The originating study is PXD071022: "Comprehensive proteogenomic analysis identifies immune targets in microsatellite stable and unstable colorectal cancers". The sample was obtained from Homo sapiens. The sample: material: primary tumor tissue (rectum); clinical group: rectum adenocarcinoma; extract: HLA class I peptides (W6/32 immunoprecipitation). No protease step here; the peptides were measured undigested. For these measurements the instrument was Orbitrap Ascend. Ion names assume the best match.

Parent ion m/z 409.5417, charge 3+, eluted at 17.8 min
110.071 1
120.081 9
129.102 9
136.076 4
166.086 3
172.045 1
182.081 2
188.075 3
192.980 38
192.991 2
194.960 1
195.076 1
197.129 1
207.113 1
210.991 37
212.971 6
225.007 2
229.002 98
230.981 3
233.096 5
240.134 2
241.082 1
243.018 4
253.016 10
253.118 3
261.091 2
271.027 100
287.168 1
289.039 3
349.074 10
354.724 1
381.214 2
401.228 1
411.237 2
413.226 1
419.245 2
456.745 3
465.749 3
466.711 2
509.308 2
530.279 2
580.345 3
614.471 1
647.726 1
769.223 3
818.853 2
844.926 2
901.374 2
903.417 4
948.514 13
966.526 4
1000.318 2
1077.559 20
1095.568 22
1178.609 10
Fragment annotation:
166.086: y_1 +F
253.118: y_2 +S
381.214: y_3 +K
509.308: y_4 +K
580.345: y_5 +A
354.724: y_6 2+ +K
419.245: y_7 2+ +E
966.526: y_8 +E
1095.568: y_9 +E
261.091: b_2 +ME
948.514: y_8-H2O
1077.559: y_9-H2O
233.096: a_2
120.081: immonium F
Peptide matches:
#1 MEEEKAKKSF: 99%
Molecular formula: C53H87N13O18S; Intensity explained: 19%; Bonds covered: 9 of 9; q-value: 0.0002; Protein match: Uncharacterized protein C11orf96 (C11orf96, Q7Z7L8); Precursor neutral mass: 1225.603 Da; Residues whose order the peaks leave open: none